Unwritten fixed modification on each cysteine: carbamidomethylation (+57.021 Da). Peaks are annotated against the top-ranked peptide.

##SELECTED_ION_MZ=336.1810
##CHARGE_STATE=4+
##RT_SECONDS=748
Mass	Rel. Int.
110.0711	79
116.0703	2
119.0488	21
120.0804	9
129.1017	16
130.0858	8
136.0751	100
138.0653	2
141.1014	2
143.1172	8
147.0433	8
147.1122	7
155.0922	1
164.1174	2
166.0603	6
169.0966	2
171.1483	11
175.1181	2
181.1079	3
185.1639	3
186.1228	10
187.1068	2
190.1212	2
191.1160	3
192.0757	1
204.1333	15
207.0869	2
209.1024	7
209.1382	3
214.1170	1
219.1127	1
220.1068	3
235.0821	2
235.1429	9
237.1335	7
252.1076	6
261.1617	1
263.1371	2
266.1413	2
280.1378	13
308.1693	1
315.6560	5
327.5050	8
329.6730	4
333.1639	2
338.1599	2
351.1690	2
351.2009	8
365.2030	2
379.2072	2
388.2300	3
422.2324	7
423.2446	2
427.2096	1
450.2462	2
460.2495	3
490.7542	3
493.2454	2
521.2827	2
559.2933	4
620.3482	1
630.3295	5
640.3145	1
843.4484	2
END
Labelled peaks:
* 147.11 = y1
* 204.13 = y2
* 351.20 = y3
* 422.23 = y4
* 559.29 = y5
* 187.11 = y5^3+
* 630.33 = y6
* 365.20 = y7^2+
* 843.45 = y8
* 490.75 = y9^2+
* 327.51 = y9^3+
* 263.14 = b2
* 129.10 = y1-18
* 130.09 = y1-17
* 186.12 = y2-18
* 235.14 = a2
* 181.11 = int. AH-28
* 191.12 = int. AF-28
* 209.10 = int. AH
* 209.14 = int. VH-28
* 214.12 = int. NV
* 219.11 = int. AF
* 237.13 = int. VH
* 252.11 = int. HN
* 280.14 = int. AHA
* 308.17 = int. VAH
* 379.21 = int. VAHA
* 427.21 = int. AHAF
* 450.25 = int. VVHN
* 110.07 = imm(H)
* 120.08 = imm(F)
* 136.08 = imm(Y)
Likeliest peptide: YVVHNVAHAFGK
Estimated confidence: 99%
Formula: C63H92N18O15
Calculated monoisotopic mass: 1340.6990 Da
Intensity explained: 75%
Bonds covered: 10 of 11
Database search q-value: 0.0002
Measured neutral mass: 1340.695 Da
Order not fixed by the main ion series: Y1-V2

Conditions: The peptides come from proteins digested with trypsin. Spectra were recorded on Q Exactive HF using HCD fragmentation.